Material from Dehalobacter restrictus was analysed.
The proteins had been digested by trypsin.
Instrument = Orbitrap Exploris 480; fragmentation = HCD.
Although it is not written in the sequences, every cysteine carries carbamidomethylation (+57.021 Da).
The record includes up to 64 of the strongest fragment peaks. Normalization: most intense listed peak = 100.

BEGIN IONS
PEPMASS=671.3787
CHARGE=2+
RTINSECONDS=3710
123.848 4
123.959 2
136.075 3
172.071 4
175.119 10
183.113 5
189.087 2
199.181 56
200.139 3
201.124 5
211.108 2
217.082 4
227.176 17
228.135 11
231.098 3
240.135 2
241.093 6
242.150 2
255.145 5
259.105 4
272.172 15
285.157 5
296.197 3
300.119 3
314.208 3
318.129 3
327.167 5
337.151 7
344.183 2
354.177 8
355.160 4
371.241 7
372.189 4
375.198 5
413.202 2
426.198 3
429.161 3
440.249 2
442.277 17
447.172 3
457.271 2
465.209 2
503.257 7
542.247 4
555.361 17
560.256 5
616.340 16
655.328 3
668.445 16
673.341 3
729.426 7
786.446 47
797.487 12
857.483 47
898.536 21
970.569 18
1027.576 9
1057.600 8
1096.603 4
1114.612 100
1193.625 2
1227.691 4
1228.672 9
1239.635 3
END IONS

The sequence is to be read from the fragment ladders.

The precursor sits at m/z 671.3787 with charge 2+, so the neutral mass is 1340.743 Da.

y-ion ladder, read starting at the C-terminus, from H2O plus a proton (19.018):
y1 175.119: +156.101 = R
y3 375.198: +200.079 = possibly A + E
y4 503.257: +128.059 = Q
y5 616.340: +113.083 = L/I
y6 729.426: +113.086 = L/I
y7 786.446: +57.020 = G
y8 857.483: +71.037 = A
y9 970.569: +113.086 = L/I
y10 1057.600: +87.031 = S
y11 1114.612: +57.012 = G
y12 1228.672: +114.060 = N
Remaining mass between the last y ion and MH+: 113.08 = L/I

Beginning at a proton (1.007), read the b ions from the N-terminus:
b2 228.135: +227.128 = possibly A + R, or L/I + N, or Q + V
b3 285.157: +57.022 = G
b4 372.189: +87.032 = S

That gives LNGSLAGLLQ<gap 200.079>R; these steps do not settle the rest. Each L may be isoleucine.

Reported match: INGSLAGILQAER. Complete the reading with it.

200.079: AE, 200.080 by calculation
Calculated mass 1340.741 Da; observed 1340.743 Da.

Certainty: 99%
Fragment assignments: y1 +R (175.119), y3 +AE (375.198), y4 +Q (503.257), y5 +L (616.340), y6 +I (729.426), y7 +G (786.446), y8 +A (857.483), y9 +L (970.569), y10 +S (1057.600), y11 +G (1114.612), y12 +N (1228.672), b2 +IN (228.135), b3 +G (285.157), b4 +S (372.189), y11-H2O (1096.603), b2-NH3 (211.108), b4-H2O (354.177), b4-NH3 (355.160), a2 (200.139), internal-NG (172.071), internal-SL-H2O (183.113), internal-SL (201.124), internal-NGS-H2O (241.093), internal-LQ (242.150), internal-NGS (259.105)
Looks chimeric with: IISETELIAVPR, charge 2, m/z 670.89; its peaks: b2 (227.176), y2 (272.172), b3 (314.208), y3 (371.241), y4 (442.277), y5 (555.361), y6 (668.445), b6 (673.341), y7 (797.487), y8 (898.536), y9 (1027.576), y11 (1227.691)